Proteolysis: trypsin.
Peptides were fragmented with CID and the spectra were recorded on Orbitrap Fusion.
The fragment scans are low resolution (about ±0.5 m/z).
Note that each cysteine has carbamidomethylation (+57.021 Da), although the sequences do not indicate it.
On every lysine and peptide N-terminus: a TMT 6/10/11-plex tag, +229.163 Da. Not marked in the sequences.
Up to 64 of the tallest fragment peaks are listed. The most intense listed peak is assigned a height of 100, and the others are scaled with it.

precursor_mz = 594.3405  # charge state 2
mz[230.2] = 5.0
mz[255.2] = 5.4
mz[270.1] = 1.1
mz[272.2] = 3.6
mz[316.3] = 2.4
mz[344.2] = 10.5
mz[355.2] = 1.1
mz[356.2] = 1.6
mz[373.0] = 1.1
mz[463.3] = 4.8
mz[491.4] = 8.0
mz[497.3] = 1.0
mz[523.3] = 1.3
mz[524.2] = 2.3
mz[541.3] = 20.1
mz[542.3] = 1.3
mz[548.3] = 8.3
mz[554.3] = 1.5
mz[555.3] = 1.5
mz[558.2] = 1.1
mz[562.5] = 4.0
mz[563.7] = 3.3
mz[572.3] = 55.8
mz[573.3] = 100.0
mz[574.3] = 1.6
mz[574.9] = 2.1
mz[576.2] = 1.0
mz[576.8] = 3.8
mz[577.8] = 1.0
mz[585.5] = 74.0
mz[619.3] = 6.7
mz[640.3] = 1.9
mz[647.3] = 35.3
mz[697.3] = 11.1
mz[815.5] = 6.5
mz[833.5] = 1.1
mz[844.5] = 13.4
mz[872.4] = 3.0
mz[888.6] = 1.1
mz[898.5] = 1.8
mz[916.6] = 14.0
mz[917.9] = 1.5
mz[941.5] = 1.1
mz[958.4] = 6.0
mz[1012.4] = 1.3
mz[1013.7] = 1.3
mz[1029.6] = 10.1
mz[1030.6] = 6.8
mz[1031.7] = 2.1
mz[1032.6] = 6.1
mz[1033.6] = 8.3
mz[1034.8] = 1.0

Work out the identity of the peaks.
y2 +PR at 272.2, y5 +PAT at 541.3, y7 +GV at 697.3, y8 +F at 844.5, b1 +N at 344.2, b2 +F at 491.4, b3 +G at 548.3, b4 +V at 647.3, b6 +PA at 815.5, b7 +T at 916.6, y2-NH3 at 255.2, y5-NH3 at 524.2, a1 at 316.3, a2 at 463.3, a4 at 619.3, prec-H2O^2 at 585.5, y5 13C at 542.3

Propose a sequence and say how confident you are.
NFGVPATPR
P(correct): 99%
Alternatives: none

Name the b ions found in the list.
b1, b2, b3, b4, b6 and b7.

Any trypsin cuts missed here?
The peptide contains none.